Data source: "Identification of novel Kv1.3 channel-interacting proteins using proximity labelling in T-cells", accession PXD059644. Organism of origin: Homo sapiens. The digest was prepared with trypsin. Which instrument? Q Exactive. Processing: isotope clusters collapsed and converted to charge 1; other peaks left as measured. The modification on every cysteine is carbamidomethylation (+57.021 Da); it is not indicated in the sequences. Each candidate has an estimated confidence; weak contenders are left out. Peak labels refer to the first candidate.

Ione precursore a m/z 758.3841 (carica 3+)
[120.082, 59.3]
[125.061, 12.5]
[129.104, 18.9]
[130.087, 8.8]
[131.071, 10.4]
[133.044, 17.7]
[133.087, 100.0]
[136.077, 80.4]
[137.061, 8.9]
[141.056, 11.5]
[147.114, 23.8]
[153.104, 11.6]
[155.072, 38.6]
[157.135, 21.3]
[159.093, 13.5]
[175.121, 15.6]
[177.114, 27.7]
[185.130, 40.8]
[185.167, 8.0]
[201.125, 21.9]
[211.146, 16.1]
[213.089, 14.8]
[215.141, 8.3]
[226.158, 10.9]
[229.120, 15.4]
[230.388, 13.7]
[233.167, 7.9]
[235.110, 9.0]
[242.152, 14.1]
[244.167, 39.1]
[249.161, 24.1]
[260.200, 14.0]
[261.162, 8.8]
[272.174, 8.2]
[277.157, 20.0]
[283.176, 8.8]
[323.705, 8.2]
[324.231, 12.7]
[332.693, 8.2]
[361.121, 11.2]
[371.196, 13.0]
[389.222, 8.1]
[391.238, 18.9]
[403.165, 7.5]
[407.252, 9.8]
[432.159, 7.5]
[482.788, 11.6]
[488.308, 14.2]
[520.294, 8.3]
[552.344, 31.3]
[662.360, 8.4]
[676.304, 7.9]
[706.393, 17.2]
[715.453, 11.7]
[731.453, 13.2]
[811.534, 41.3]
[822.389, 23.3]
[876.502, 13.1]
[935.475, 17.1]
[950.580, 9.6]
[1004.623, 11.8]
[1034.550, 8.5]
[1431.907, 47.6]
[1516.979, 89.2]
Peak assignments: 120.082 -> F immonium, 129.104 -> y1-18, 130.087 -> y1-17, 133.044 -> C(cam) immonium, 136.077 -> Y immonium, 147.114 -> y1, 226.158 -> y2-18, 244.167 -> y2, 249.161 -> a2, 277.157 -> b2, 361.121 -> internal CEA, 371.196 -> internal IEQ, 391.238 -> y3, 432.159 -> internal CEAA, 662.360 -> y6, 822.389 -> y7, 935.475 -> y8, 1034.550 -> y9
Top hit: YIIEQGVCYLVLCEAAFPK (good, 90%)
Formula: C105H161N23O29S2; Calculated monoisotopic mass: 2272.1272 Da; Error: +1.4 ppm; Intensity explained: 32%; Cleavages seen: 8 of 18; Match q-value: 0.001; From protein: Vesicle-trafficking protein SEC22b (SEC22B, O75396); Peptide ends: one end was not made by the enzyme; Order taken from the database: Y1-I2, I3-L10, E14-A16